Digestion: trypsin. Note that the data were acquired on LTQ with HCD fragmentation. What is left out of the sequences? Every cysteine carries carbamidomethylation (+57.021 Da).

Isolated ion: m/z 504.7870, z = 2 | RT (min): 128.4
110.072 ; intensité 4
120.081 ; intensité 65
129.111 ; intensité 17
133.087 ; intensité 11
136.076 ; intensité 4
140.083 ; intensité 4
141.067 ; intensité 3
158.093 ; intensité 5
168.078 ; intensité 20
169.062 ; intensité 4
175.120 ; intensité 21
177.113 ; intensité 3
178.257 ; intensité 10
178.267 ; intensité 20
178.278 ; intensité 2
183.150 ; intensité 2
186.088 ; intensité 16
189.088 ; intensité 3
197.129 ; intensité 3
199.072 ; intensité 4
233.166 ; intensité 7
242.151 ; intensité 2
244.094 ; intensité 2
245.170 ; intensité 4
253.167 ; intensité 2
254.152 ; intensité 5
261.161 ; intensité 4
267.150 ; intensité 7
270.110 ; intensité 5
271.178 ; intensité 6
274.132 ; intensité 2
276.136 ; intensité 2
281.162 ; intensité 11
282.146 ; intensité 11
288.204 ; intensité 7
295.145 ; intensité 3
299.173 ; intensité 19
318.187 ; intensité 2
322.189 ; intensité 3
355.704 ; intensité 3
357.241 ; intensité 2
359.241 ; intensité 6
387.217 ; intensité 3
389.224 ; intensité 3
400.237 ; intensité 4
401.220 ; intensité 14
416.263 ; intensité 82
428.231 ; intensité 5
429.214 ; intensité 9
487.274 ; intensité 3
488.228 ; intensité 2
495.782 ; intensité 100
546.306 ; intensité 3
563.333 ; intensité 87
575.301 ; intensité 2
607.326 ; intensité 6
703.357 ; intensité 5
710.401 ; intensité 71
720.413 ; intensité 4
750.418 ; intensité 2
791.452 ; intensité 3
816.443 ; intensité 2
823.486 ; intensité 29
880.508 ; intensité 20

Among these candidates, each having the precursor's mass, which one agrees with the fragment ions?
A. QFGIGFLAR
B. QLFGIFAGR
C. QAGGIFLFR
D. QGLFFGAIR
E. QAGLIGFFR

D (QGLFFGAIR). Number of matched b and y ions: 5 for A, 5 for B, 3 for C, 11 for D and 3 for E.

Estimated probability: 0.99
Fragment annotation: {"immonium F": 120.081, "a2": 158.093, "b2-H2O": 168.078, "b2-NH3": 169.062, "y1": 175.120, "b2": 186.088, "int LF-CO": 233.166, "int GAI": 242.151, "int LF": 261.161, "int FF-CO": 267.150, "a3": 271.178, "int FGA": 276.136, "b3-H2O": 281.162, "b3-NH3": 282.146, "y2": 288.204, "int FF": 295.145, "b3": 299.173, "y6(2+)": 355.704, "y3": 359.241, "y4": 416.263, "b4-H2O": 428.231, "b4-NH3": 429.214, "precursor-H2O(2+)": 495.782, "y5-NH3": 546.306, "y5": 563.333, "b5-H2O": 575.301, "b7-H2O": 703.357, "y6": 710.401, "b8-H2O": 816.443, "y7": 823.486, "y8": 880.508}